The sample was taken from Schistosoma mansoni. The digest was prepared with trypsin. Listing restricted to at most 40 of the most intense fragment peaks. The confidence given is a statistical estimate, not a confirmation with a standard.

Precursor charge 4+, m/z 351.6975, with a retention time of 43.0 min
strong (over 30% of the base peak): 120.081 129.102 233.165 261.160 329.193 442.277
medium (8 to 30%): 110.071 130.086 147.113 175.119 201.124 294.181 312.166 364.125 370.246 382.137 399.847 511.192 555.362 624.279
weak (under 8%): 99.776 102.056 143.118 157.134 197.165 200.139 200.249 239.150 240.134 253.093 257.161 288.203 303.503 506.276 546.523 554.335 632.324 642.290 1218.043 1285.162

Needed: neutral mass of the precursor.
1402.761 Da, calculated as (m/z − 1.00728) × 4.

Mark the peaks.
102.056 E immonium | 110.071 H immonium | 120.081 b2-H2O++ | 129.102 y1-H2O | 130.086 y1-NH3 | 147.113 y1 | 239.150 b2-H2O | 240.134 b2-NH3 | 257.161 b2 | 294.181 y2 | 364.125 EDH-H2O internal | 370.246 b3 | 382.137 EDH internal | 554.335 y4

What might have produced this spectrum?
KQLVEDHFLFK [near certain]

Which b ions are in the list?
b2 and b3.

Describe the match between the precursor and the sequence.
The error is 0.0 ppm relative to the theoretical m/z of 351.6975.